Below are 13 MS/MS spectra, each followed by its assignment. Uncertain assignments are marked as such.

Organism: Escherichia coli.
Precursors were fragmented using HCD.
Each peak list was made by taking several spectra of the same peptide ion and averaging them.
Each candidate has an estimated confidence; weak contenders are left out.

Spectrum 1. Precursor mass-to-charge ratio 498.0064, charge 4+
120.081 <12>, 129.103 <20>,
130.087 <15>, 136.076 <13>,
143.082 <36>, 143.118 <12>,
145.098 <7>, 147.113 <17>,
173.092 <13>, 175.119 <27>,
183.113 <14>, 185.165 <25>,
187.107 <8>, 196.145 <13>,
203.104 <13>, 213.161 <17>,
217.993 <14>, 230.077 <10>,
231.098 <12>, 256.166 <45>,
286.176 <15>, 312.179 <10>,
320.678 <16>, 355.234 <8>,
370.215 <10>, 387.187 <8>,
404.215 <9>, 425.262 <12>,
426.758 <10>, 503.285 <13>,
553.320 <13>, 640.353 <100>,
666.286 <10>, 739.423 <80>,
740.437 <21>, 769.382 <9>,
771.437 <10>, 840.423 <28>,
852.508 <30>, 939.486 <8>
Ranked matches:
1. LNDVHEAVTAVAEHVQEK, very likely, 90%
Formula: C85H137N25O30 | Share of listed intensity explained: 32% | Bonds covered: 7 of 17
Fragment matches:
120.081 <12> = n/a, 129.103 <20> = y_1-H2O,
130.087 <15> = y_1-NH3, 136.076 <13> = n/a,
143.082 <36> = n/a, 143.118 <12> = n/a,
145.098 <7> = n/a, 147.113 <17> = y_1,
173.092 <13> = n/a, 175.119 <27> = n/a,
183.113 <14> = n/a, 185.165 <25> = n/a,
187.107 <8> = n/a, 196.145 <13> = n/a,
203.104 <13> = n/a, 213.161 <17> = n/a,
217.993 <14> = n/a, 230.077 <10> = n/a,
231.098 <12> = n/a, 256.166 <45> = n/a,
286.176 <15> = n/a, 312.179 <10> = n/a,
320.678 <16> = y_5²⁺, 355.234 <8> = n/a,
370.215 <10> = n/a, 387.187 <8> = y_3-NH3,
404.215 <9> = y_3, 425.262 <12> = n/a,
426.758 <10> = n/a, 503.285 <13> = y_4,
553.320 <13> = n/a, 640.353 <100> = y_5,
666.286 <10> = n/a, 739.423 <80> = n/a,
740.437 <21> = n/a, 769.382 <9> = y_6,
771.437 <10> = n/a, 840.423 <28> = y_7,
852.508 <30> = n/a, 939.486 <8> = y_8

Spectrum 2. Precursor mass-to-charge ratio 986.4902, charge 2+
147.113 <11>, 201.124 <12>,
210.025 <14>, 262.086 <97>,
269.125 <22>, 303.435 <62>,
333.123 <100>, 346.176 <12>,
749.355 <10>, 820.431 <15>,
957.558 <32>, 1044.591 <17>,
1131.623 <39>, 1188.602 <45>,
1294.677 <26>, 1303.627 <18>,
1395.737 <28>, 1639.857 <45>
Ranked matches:
1. M(ox)NAPFTYSSPTLSVEALK, very likely, 90%
Formula: C88H138N20O29S | Share of listed intensity explained: 75% | Bonds covered: 8 of 17 | Taxon: Escherichia coli
Fragment matches:
147.113 <11> = y_1, 201.124 <12> = int LS,
210.025 <14> = n/a, 262.086 <97> = b_2,
269.125 <22> = b_3-CH4SO, 303.435 <62> = n/a,
333.123 <100> = b_3, 346.176 <12> = int PFT,
749.355 <10> = n/a, 820.431 <15> = y_15²⁺,
957.558 <32> = y_9, 1044.591 <17> = y_10,
1131.623 <39> = y_11, 1188.602 <45> = n/a,
1294.677 <26> = y_12, 1303.627 <18> = n/a,
1395.737 <28> = y_13, 1639.857 <45> = y_15

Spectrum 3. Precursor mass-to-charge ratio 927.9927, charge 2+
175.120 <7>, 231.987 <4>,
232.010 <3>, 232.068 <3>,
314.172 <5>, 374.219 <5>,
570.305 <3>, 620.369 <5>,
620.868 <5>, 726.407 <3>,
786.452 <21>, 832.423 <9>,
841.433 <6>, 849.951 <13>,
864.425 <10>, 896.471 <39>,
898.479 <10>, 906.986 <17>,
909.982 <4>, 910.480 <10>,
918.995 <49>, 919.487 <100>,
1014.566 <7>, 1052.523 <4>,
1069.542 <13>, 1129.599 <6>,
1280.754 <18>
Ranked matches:
1. LRNGERDIDALVEQAR, very likely, 90%
Formula: C76H131N27O27 | Share of listed intensity explained: 61% | Bonds covered: 6 of 15 | Taxon: Escherichia coli
Fragment matches:
175.120 <7> = y_1, 231.987 <4> = n/a,
232.010 <3> = n/a, 232.068 <3> = n/a,
314.172 <5> = n/a, 374.219 <5> = y_3,
570.305 <3> = b_5, 620.369 <5> = n/a,
620.868 <5> = n/a, 726.407 <3> = b_6,
786.452 <21> = y_7, 832.423 <9> = b_15-NH3²⁺,
841.433 <6> = b_7, 849.951 <13> = n/a,
864.425 <10> = n/a, 896.471 <39> = n/a,
898.479 <10> = n/a, 906.986 <17> = n/a,
909.982 <4> = n/a, 910.480 <10> = n/a,
918.995 <49> = precursor-H2O²⁺, 919.487 <100> = precursor-NH3²⁺,
1014.566 <7> = y_9, 1052.523 <4> = b_9-NH3,
1069.542 <13> = b_9, 1129.599 <6> = y_10,
1280.754 <18> = n/a

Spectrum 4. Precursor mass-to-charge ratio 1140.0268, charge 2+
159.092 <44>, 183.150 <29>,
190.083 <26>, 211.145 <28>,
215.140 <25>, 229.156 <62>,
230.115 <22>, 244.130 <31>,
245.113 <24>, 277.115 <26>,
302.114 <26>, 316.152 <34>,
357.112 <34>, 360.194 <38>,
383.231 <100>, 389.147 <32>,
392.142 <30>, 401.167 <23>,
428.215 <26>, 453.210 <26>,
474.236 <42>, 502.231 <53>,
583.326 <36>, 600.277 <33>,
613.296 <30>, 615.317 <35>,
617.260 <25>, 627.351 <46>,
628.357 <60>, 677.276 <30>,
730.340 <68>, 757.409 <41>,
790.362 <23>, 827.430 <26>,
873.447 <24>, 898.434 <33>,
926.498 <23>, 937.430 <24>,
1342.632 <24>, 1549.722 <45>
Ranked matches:
1. LSDWLDPASTGAQFIDGLDSGGG, near certain, 99%
Formula: C99H147N25O37 | Share of listed intensity explained: 44% | Bonds covered: 11 of 22
Fragment matches:
159.092 <44> = imm. W, 183.150 <29> = n/a,
190.083 <26> = y_3, 211.145 <28> = n/a,
215.140 <25> = n/a, 229.156 <62> = n/a,
230.115 <22> = int TGA, 244.130 <31> = n/a,
245.113 <24> = n/a, 277.115 <26> = y_4,
302.114 <26> = n/a, 316.152 <34> = b_3,
357.112 <34> = n/a, 360.194 <38> = n/a,
383.231 <100> = n/a, 389.147 <32> = int SDW,
392.142 <30> = y_5, 401.167 <23> = int DGLD,
428.215 <26> = n/a, 453.210 <26> = n/a,
474.236 <42> = a_4, 502.231 <53> = b_4,
583.326 <36> = n/a, 600.277 <33> = n/a,
613.296 <30> = n/a, 615.317 <35> = b_5,
617.260 <25> = n/a, 627.351 <46> = n/a,
628.357 <60> = n/a, 677.276 <30> = y_8,
730.340 <68> = b_6, 757.409 <41> = n/a,
790.362 <23> = y_9, 827.430 <26> = n/a,
873.447 <24> = n/a, 898.434 <33> = b_8,
926.498 <23> = n/a, 937.430 <24> = y_10,
1342.632 <24> = b_13, 1549.722 <45> = y_17

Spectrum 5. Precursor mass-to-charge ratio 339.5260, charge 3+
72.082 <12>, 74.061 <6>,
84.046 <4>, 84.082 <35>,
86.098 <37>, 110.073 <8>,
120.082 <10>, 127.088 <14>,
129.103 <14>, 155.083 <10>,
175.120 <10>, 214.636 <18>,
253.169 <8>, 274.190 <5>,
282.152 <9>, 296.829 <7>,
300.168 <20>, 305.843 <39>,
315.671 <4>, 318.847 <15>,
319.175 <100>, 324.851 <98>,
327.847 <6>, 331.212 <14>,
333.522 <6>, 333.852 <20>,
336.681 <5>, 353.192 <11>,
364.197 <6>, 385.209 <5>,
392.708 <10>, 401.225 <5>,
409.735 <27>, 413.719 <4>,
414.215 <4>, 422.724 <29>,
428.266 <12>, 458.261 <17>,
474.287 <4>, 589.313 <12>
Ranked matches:
1. LRFGDPGVR, near certain, 99%
Formula: C45H73N15O12 | Share of listed intensity explained: 27% | Bonds covered: 5 of 8 | Taxon: Escherichia coli
Fragment matches:
72.082 <12> = imm. V, 74.061 <6> = n/a,
84.046 <4> = n/a, 84.082 <35> = n/a,
86.098 <37> = imm. L/I, 110.073 <8> = n/a,
120.082 <10> = imm. F, 127.088 <14> = b_2-NH3²⁺,
129.103 <14> = n/a, 155.083 <10> = n/a,
175.120 <10> = y_1, 214.636 <18> = y_4²⁺,
253.169 <8> = b_2-NH3, 274.190 <5> = y_2,
282.152 <9> = n/a, 296.829 <7> = n/a,
300.168 <20> = n/a, 305.843 <39> = n/a,
315.671 <4> = n/a, 318.847 <15> = n/a,
319.175 <100> = n/a, 324.851 <98> = n/a,
327.847 <6> = n/a, 331.212 <14> = y_3,
333.522 <6> = precursor-H2O³⁺, 333.852 <20> = precursor-NH3³⁺,
336.681 <5> = n/a, 353.192 <11> = n/a,
364.197 <6> = n/a, 385.209 <5> = n/a,
392.708 <10> = n/a, 401.225 <5> = n/a,
409.735 <27> = n/a, 413.719 <4> = n/a,
414.215 <4> = n/a, 422.724 <29> = n/a,
428.266 <12> = y_4, 458.261 <17> = n/a,
474.287 <4> = b_4, 589.313 <12> = b_5

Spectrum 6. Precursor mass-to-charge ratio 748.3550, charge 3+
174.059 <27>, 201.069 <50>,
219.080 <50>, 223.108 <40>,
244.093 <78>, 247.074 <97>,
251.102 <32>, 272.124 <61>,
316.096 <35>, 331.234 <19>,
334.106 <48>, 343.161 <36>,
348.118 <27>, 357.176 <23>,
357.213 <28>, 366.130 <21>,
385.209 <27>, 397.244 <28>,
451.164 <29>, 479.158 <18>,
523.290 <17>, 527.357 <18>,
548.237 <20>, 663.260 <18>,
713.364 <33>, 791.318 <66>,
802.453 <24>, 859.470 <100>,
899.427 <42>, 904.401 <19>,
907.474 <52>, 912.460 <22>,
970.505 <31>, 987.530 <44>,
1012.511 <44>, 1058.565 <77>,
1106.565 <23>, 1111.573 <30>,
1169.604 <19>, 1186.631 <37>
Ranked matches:
1. MDSYVDQLQAQGGSMIMLAKG, toss-up, 60%
Fragment matches:
174.059 <27> = n/a, 201.069 <50> = n/a,
219.080 <50> = a_2, 223.108 <40> = n/a,
244.093 <78> = n/a, 247.074 <97> = b_2,
251.102 <32> = n/a, 272.124 <61> = n/a,
316.096 <35> = b_3-H2O, 331.234 <19> = n/a,
334.106 <48> = b_3, 343.161 <36> = n/a,
348.118 <27> = n/a, 357.176 <23> = n/a,
357.213 <28> = n/a, 366.130 <21> = n/a,
385.209 <27> = n/a, 397.244 <28> = n/a,
451.164 <29> = n/a, 479.158 <18> = b_4-H2O,
523.290 <17> = n/a, 527.357 <18> = n/a,
548.237 <20> = n/a, 663.260 <18> = n/a,
713.364 <33> = n/a, 791.318 <66> = n/a,
802.453 <24> = n/a, 859.470 <100> = n/a,
899.427 <42> = n/a, 904.401 <19> = n/a,
907.474 <52> = y_9, 912.460 <22> = n/a,
970.505 <31> = n/a, 987.530 <44> = n/a,
1012.511 <44> = n/a, 1058.565 <77> = n/a,
1106.565 <23> = n/a, 1111.573 <30> = n/a,
1169.604 <19> = n/a, 1186.631 <37> = n/a

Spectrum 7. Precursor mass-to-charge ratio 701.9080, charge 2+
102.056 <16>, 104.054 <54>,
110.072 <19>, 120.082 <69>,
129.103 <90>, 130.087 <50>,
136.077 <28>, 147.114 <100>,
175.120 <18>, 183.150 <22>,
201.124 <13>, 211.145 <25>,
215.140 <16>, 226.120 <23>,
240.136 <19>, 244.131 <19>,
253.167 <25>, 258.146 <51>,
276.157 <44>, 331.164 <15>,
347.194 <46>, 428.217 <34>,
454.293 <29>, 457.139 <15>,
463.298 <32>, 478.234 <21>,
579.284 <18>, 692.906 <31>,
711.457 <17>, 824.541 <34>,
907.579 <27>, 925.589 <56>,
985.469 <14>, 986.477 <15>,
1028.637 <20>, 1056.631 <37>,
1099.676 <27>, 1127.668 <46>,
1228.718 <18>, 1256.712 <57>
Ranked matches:
1. LRVALTGLTMAEK, near certain, 99%
Formula: C61H111N17O18S | Share of listed intensity explained: 73% | Bonds covered: 6 of 12 | Taxon: Escherichia coli
Fragment matches:
102.056 <16> = imm. E, 104.054 <54> = imm. M,
110.072 <19> = n/a, 120.082 <69> = n/a,
129.103 <90> = y_1-H2O, 130.087 <50> = y_1-NH3,
136.077 <28> = n/a, 147.114 <100> = y_1,
175.120 <18> = n/a, 183.150 <22> = n/a,
201.124 <13> = n/a, 211.145 <25> = n/a,
215.140 <16> = int LT, 226.120 <23> = n/a,
240.136 <19> = n/a, 244.131 <19> = n/a,
253.167 <25> = b_2-NH3, 258.146 <51> = y_2-H2O,
276.157 <44> = y_2, 331.164 <15> = n/a,
347.194 <46> = y_3, 428.217 <34> = n/a,
454.293 <29> = b_9-H2O²⁺, 457.139 <15> = n/a,
463.298 <32> = b_9²⁺, 478.234 <21> = y_4,
579.284 <18> = y_5, 692.906 <31> = precursor-H2O²⁺,
711.457 <17> = b_7, 824.541 <34> = b_8,
907.579 <27> = b_9-H2O, 925.589 <56> = b_9,
985.469 <14> = n/a, 986.477 <15> = n/a,
1028.637 <20> = a_10, 1056.631 <37> = b_10,
1099.676 <27> = a_11, 1127.668 <46> = b_11,
1228.718 <18> = a_12, 1256.712 <57> = b_12

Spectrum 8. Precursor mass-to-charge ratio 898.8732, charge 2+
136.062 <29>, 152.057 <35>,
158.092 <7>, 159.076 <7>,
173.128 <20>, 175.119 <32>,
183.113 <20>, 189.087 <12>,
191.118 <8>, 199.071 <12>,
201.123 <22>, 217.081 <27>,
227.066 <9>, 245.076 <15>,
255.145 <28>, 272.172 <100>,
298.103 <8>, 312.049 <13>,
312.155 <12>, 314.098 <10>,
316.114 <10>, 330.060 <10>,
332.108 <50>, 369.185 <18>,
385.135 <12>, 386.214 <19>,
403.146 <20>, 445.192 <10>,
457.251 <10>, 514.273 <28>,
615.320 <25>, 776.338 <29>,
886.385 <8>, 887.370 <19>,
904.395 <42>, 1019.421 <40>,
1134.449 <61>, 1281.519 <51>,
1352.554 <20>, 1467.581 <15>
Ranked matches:
1. LSEDAFDDQC(cam)TGAN(deam)PR, likely, 70%
2. LSEDAFDDQ(deam)C(cam)TGANPR, long shot, 25%
Too few site-determining ions to place the modification firmly.
Taxon: Escherichia coli
Fragment matches (best match):
136.062 <29> = n/a, 152.057 <35> = n/a,
158.092 <7> = y_1-NH3, 159.076 <7> = int TG,
173.128 <20> = a_2, 175.119 <32> = y_1,
183.113 <20> = b_2-H2O, 189.087 <12> = int SE-CO,
191.118 <8> = n/a, 199.071 <12> = int SE-H2O,
201.123 <22> = b_2, 217.081 <27> = int SE,
227.066 <9> = int ED-H2O, 245.076 <15> = int ED,
255.145 <28> = y_2-NH3, 272.172 <100> = y_2,
298.103 <8> = int EDA-H2O, 312.049 <13> = n/a,
312.155 <12> = b_3-H2O, 314.098 <10> = int SED-H2O,
316.114 <10> = int EDA, 330.060 <10> = n/a,
332.108 <50> = int SED, 369.185 <18> = y_3-H2O,
385.135 <12> = n/a, 386.214 <19> = n/a,
403.146 <20> = int SEDA, 445.192 <10> = b_4,
457.251 <10> = n/a, 514.273 <28> = n/a,
615.320 <25> = n/a, 776.338 <29> = y_7,
886.385 <8> = y_8-H2O, 887.370 <19> = y_8-NH3,
904.395 <42> = y_8, 1019.421 <40> = y_9,
1134.449 <61> = y_10, 1281.519 <51> = y_11,
1352.554 <20> = y_12, 1467.581 <15> = y_13

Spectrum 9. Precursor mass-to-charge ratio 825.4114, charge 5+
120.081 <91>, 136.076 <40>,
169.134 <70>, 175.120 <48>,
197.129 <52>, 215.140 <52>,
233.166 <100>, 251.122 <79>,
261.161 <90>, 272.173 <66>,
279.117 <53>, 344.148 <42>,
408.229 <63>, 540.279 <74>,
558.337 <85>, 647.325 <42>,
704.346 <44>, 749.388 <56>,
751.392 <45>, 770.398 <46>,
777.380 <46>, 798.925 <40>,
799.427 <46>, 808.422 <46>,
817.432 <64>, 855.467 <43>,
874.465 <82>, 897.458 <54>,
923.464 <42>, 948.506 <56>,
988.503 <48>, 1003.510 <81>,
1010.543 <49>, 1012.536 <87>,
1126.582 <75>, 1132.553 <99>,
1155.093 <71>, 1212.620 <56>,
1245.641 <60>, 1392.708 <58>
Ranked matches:
1. MFSPAIGIVEDPVTGNAN(deam)GPMGAWLVHHNVLSHDGNVLR, very likely, 85%
Formula: C182H280N52O54S2 | Share of listed intensity explained: 60% | Bonds covered: 16 of 38
Fragment matches:
120.081 <91> = imm. F, 136.076 <40> = n/a,
169.134 <70> = int PV-CO, 175.120 <48> = y_1,
197.129 <52> = int PV, 215.140 <52> = n/a,
233.166 <100> = n/a, 251.122 <79> = a_2,
261.161 <90> = n/a, 272.173 <66> = n/a,
279.117 <53> = b_2, 344.148 <42> = int VED,
408.229 <63> = n/a, 540.279 <74> = int PVTGNA,
558.337 <85> = y_5, 647.325 <42> = b_6,
704.346 <44> = b_7, 749.388 <56> = y_13²⁺,
751.392 <45> = y_20³⁺, 770.398 <46> = y_21³⁺,
777.380 <46> = n/a, 798.925 <40> = y_14²⁺,
799.427 <46> = b_8-H2O, 808.422 <46> = n/a,
817.432 <64> = b_8, 855.467 <43> = y_15²⁺,
874.465 <82> = n/a, 897.458 <54> = y_8,
923.464 <42> = n/a, 948.506 <56> = y_16²⁺,
988.503 <48> = y_28³⁺, 1003.510 <81> = n/a,
1010.543 <49> = y_9, 1012.536 <87> = y_18²⁺,
1126.582 <75> = y_20²⁺, 1132.553 <99> = n/a,
1155.093 <71> = y_21²⁺, 1212.620 <56> = n/a,
1245.641 <60> = n/a, 1392.708 <58> = n/a

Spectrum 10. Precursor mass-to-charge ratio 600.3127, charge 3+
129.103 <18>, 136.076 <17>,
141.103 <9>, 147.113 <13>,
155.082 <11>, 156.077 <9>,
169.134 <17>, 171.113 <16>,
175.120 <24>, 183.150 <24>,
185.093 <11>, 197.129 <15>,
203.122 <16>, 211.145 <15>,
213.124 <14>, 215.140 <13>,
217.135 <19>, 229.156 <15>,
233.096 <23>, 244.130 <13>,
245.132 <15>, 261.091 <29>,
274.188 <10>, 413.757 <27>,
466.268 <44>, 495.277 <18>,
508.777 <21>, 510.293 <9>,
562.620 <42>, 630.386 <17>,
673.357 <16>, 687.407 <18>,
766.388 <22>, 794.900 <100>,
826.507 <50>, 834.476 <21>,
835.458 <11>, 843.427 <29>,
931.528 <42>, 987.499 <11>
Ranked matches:
1. LPGGETIDEWALWRR, near certain, 99%
Formula: C82H123N23O23 | Share of listed intensity explained: 36% | Bonds covered: 7 of 14 | Taxon: Escherichia coli
Fragment matches:
129.103 <18> = n/a, 136.076 <17> = n/a,
141.103 <9> = n/a, 147.113 <13> = n/a,
155.082 <11> = n/a, 156.077 <9> = n/a,
169.134 <17> = n/a, 171.113 <16> = n/a,
175.120 <24> = y_1, 183.150 <24> = a_2,
185.093 <11> = n/a, 197.129 <15> = n/a,
203.122 <16> = n/a, 211.145 <15> = b_2,
213.124 <14> = n/a, 215.140 <13> = n/a,
217.135 <19> = n/a, 229.156 <15> = n/a,
233.096 <23> = n/a, 244.130 <13> = n/a,
245.132 <15> = n/a, 261.091 <29> = n/a,
274.188 <10> = n/a, 413.757 <27> = n/a,
466.268 <44> = n/a, 495.277 <18> = n/a,
508.777 <21> = y_7²⁺, 510.293 <9> = n/a,
562.620 <42> = y_14³⁺, 630.386 <17> = y_4,
673.357 <16> = y_10²⁺, 687.407 <18> = n/a,
766.388 <22> = y_12²⁺, 794.900 <100> = y_13²⁺,
826.507 <50> = n/a, 834.476 <21> = n/a,
835.458 <11> = n/a, 843.427 <29> = y_14²⁺,
931.528 <42> = n/a, 987.499 <11> = n/a

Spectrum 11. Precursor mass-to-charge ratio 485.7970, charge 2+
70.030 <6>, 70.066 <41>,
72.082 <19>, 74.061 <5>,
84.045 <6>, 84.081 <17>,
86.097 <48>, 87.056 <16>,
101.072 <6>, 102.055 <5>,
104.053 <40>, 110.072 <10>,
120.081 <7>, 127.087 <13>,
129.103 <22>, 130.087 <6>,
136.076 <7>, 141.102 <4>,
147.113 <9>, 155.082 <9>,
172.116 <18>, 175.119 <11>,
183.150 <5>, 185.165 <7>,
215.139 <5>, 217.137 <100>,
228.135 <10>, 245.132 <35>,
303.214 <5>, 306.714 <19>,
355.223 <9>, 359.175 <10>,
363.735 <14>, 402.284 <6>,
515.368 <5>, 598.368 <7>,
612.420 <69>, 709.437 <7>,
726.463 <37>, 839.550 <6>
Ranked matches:
1. MLNPIVRK, near certain, 99%
Formula: C43H79N13O10S | Share of listed intensity explained: 81% | Bonds covered: 7 of 7 | Taxon: Escherichia coli
Fragment matches:
70.030 <6> = n/a, 70.066 <41> = imm. P,
72.082 <19> = imm. V, 74.061 <5> = n/a,
84.045 <6> = n/a, 84.081 <17> = imm. K-NH3,
86.097 <48> = imm. L/I, 87.056 <16> = imm. N,
101.072 <6> = n/a, 102.055 <5> = n/a,
104.053 <40> = imm. M, 110.072 <10> = n/a,
120.081 <7> = n/a, 127.087 <13> = n/a,
129.103 <22> = y_1-H2O, 130.087 <6> = y_1-NH3,
136.076 <7> = n/a, 141.102 <4> = n/a,
147.113 <9> = y_1, 155.082 <9> = n/a,
172.116 <18> = n/a, 175.119 <11> = n/a,
183.150 <5> = n/a, 185.165 <7> = n/a,
215.139 <5> = n/a, 217.137 <100> = a_2,
228.135 <10> = int LN, 245.132 <35> = b_2,
303.214 <5> = y_2, 306.714 <19> = y_5²⁺,
355.223 <9> = y_6-NH3²⁺, 359.175 <10> = b_3,
363.735 <14> = y_6²⁺, 402.284 <6> = y_3,
515.368 <5> = y_4, 598.368 <7> = n/a,
612.420 <69> = y_5, 709.437 <7> = y_6-NH3,
726.463 <37> = y_6, 839.550 <6> = y_7

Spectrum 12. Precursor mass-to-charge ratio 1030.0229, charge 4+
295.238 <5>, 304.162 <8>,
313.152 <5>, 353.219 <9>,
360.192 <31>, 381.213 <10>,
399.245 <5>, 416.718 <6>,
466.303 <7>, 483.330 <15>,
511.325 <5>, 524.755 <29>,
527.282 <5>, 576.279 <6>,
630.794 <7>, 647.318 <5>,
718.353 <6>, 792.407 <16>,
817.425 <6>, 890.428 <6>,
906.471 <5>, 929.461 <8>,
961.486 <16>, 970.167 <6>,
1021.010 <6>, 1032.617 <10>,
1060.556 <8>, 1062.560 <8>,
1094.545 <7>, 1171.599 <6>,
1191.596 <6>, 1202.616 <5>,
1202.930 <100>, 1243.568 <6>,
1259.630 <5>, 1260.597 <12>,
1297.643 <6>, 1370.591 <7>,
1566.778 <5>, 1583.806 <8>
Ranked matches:
1. LLNGIPIDEEDFFGRQLAFNMLPLLPDSEGSVREER, very likely, 90%
Formula: C183H286N48O58S | Share of listed intensity explained: 55% | Bonds covered: 9 of 35 | Taxon: Escherichia coli
Fragment matches:
295.238 <5> = n/a, 304.162 <8> = y_2,
313.152 <5> = n/a, 353.219 <9> = n/a,
360.192 <31> = n/a, 381.213 <10> = b_4-NH3,
399.245 <5> = n/a, 416.718 <6> = y_7²⁺,
466.303 <7> = n/a, 483.330 <15> = a_5,
511.325 <5> = b_5, 524.755 <29> = y_9²⁺,
527.282 <5> = n/a, 576.279 <6> = n/a,
630.794 <7> = y_11²⁺, 647.318 <5> = n/a,
718.353 <6> = n/a, 792.407 <16> = y_14²⁺,
817.425 <6> = n/a, 890.428 <6> = n/a,
906.471 <5> = n/a, 929.461 <8> = n/a,
961.486 <16> = n/a, 970.167 <6> = y_25³⁺,
1021.010 <6> = n/a, 1032.617 <10> = n/a,
1060.556 <8> = n/a, 1062.560 <8> = n/a,
1094.545 <7> = n/a, 1171.599 <6> = n/a,
1191.596 <6> = b_11-H2O, 1202.616 <5> = n/a,
1202.930 <100> = y_31³⁺, 1243.568 <6> = y_11-NH3,
1259.630 <5> = y_33³⁺, 1260.597 <12> = n/a,
1297.643 <6> = y_34³⁺, 1370.591 <7> = n/a,
1566.778 <5> = y_14-NH3, 1583.806 <8> = y_14

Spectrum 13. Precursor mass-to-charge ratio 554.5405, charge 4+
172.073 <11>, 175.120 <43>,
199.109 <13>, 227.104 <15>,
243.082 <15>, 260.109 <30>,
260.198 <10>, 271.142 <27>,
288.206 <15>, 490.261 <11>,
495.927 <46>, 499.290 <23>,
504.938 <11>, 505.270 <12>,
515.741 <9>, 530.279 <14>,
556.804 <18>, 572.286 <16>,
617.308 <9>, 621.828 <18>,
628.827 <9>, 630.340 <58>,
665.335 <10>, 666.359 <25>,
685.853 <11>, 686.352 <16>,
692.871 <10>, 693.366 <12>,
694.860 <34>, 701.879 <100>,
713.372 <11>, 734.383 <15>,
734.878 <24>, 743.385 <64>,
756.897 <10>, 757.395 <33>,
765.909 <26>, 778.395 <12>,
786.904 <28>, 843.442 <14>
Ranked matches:
1. MKNGVISPEFDENGRPLRR, very likely, 90%
Formula: C94H155N31O29S | Share of listed intensity explained: 58% | Bonds covered: 8 of 18
Fragment matches:
172.073 <11> = int NG, 175.120 <43> = y_1,
199.109 <13> = int PE-CO, 227.104 <15> = int PE,
243.082 <15> = n/a, 260.109 <30> = n/a,
260.198 <10> = n/a, 271.142 <27> = int NGV,
288.206 <15> = n/a, 490.261 <11> = n/a,
495.927 <46> = y_12³⁺, 499.290 <23> = y_8²⁺,
504.938 <11> = n/a, 505.270 <12> = n/a,
515.741 <9> = n/a, 530.279 <14> = b_5,
556.804 <18> = y_9²⁺, 572.286 <16> = n/a,
617.308 <9> = n/a, 621.828 <18> = y_10-NH3²⁺,
628.827 <9> = n/a, 630.340 <58> = y_10²⁺,
665.335 <10> = n/a, 666.359 <25> = n/a,
685.853 <11> = y_11-H2O²⁺, 686.352 <16> = y_11-NH3²⁺,
692.871 <10> = n/a, 693.366 <12> = n/a,
694.860 <34> = y_11²⁺, 701.879 <100> = n/a,
713.372 <11> = b_7-NH3, 734.383 <15> = y_12-H2O²⁺,
734.878 <24> = y_12-NH3²⁺, 743.385 <64> = y_12²⁺,
756.897 <10> = n/a, 757.395 <33> = n/a,
765.909 <26> = n/a, 778.395 <12> = y_13-NH3²⁺,
786.904 <28> = y_13²⁺, 843.442 <14> = y_14²⁺